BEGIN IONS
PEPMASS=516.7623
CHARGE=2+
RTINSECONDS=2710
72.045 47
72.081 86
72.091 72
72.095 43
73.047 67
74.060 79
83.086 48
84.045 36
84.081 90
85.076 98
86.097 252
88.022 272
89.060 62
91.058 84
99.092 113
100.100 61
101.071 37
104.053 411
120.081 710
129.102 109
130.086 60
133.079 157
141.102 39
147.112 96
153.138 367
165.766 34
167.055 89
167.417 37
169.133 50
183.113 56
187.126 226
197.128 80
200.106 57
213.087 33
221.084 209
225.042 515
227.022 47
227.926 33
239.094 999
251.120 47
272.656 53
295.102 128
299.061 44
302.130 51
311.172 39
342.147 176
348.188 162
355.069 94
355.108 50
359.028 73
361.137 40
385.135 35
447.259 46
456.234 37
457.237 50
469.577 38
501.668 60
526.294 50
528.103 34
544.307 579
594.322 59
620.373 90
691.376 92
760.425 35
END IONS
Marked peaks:
* 120.081 = immonium F
* 544.307 = y(5)
* 104.053 = immonium M
* 342.147 = b(3)
* 348.188 = y(3)
* 129.102 = y(1)-H2O
* 147.112 = y(1)
* 691.376 = y(6)
* 84.081 = immonium K-NH3
* 72.081 = immonium V
* 130.086 = y(1)-NH3
* 183.113 = a(2)
* 272.656 = y(5)++
* 526.294 = y(5)-H2O
* 447.259 = y(4)
* 311.172 = internal PVN
* 101.071 = immonium Q
* 84.045 = a(1)
Ranking:
1. (-17.03)-QVMFPVNSK, 99%
PTMs: cyclisation to pyroglutamate on the N-terminus
Molecular formula: C47H73N11O13S
Theoretical neutral mass: 1031.5110 Da
Precursor error: -0.9 ppm
Protein's organism: Homo sapiens
Measured neutral mass: 1031.510 Da
Stretches of unproven order: Q1-M3, N7-S8

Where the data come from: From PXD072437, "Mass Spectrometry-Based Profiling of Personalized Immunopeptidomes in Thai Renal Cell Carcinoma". The sample is from Homo sapiens. Conditions of this sample: material: kidney tumour tissue; clinical group: renal cell carcinoma; extract: HLA class I immunopeptides (W6/32 immunoprecipitation); fraction: 3. Enzyme: none (no digestion step). Spectrometer: Q Exactive HF.